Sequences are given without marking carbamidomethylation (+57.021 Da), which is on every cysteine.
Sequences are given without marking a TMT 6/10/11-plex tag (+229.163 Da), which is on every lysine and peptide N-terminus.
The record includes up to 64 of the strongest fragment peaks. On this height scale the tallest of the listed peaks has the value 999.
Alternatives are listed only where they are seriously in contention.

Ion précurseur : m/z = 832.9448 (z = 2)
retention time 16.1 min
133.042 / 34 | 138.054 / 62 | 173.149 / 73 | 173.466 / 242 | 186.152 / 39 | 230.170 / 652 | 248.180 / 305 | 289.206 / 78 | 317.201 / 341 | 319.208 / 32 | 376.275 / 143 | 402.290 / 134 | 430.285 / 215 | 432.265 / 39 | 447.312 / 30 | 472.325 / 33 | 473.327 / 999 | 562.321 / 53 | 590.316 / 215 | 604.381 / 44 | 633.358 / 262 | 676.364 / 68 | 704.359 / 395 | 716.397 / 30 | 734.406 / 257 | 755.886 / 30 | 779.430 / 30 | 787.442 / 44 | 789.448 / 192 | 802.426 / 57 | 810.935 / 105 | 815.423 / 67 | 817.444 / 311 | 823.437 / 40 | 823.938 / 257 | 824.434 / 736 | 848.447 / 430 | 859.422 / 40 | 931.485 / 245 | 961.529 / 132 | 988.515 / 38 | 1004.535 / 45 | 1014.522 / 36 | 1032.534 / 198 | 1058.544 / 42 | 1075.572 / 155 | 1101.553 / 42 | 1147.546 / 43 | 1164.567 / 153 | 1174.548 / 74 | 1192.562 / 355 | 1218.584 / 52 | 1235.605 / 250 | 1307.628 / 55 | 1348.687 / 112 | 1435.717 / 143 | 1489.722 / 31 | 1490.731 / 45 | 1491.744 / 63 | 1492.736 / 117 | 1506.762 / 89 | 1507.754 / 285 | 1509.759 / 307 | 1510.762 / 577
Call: SICNINTCPK
How sure: secure
Lower-ranked matches: nothing close
Formula: C64[13C]8H123N17[15N]2O21S2
Precursor mass error: -2.5 ppm
Matched intensity: 71%
Cleavages seen: 9 of 9
Protein: Maintenance of ploidy protein mob2 (CTHT_0052780, G0SDS1)
Protein positions: 152-161
Annotation: 133.042 C(cam) immonium, 230.170 whole tag, 289.206 a1, 317.201 b1, 376.275 y1, 402.290 a2, 430.285 b2, 473.327 y2, 562.321 a3, 590.316 b3, 633.358 y3, 676.364 a4, 704.359 b4, 716.397 y4-H2O, 734.406 y4, 789.448 a5, 817.444 b5, 823.938 prec-H2O²⁺, 824.434 prec-NH3²⁺, 848.447 y5, 931.485 b6, 961.529 y6, 1004.535 a7, 1014.522 b7-H2O, 1032.534 b7, 1058.544 y7-NH3, 1075.572 y7, 1164.567 a8, 1174.548 b8-H2O, 1192.562 b8, 1218.584 y8-NH3, 1235.605 y8, 1348.687 y9

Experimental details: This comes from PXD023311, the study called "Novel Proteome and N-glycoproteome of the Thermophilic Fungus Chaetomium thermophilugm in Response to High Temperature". Material from Thermochaetoides thermophila was analysed. Protein digestion was performed with trypsin. Tandem mass spectra were obtained on Q Exactive Plus by means of HCD fragmentation.